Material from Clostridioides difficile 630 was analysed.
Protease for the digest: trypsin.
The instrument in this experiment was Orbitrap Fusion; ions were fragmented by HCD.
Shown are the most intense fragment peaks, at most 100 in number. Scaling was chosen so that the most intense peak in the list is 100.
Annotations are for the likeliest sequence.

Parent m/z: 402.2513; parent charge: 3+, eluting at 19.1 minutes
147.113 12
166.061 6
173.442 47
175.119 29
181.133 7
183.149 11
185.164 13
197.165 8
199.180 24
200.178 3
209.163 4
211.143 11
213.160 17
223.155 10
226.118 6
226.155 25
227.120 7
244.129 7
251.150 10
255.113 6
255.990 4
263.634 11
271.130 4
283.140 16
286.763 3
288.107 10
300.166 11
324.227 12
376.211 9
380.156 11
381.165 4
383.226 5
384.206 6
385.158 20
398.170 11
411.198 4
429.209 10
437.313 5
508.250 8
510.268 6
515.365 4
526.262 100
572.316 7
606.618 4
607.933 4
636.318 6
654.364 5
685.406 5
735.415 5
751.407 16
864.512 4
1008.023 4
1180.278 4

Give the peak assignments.
147.113 is y1, 200.178 is a2, 211.143 is b2-NH3, 263.634 is y4++, 283.140 is y2-NH3, 300.166 is y2, 324.227 is b3-NH3, 376.211 is y6++, 380.156 is int PEH[Oxidation], 411.198 is y3-H2O, 429.209 is y3, 437.313 is b4-NH3, 508.250 is y4-H2O, 526.262 is y4, 751.407 is y6

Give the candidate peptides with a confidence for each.
KVLLPKPEH[Oxidation]K
Chance of being right: 90%

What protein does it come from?
Polyribonucleotide nucleotidyltransferase (pnp, Q18BI4), residues 692 to 701.

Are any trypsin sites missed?
n = 1; after K1.

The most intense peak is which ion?
The identity of the m/z 526.262 peak is y4: the last 4 residues (PEHK), charge 1+.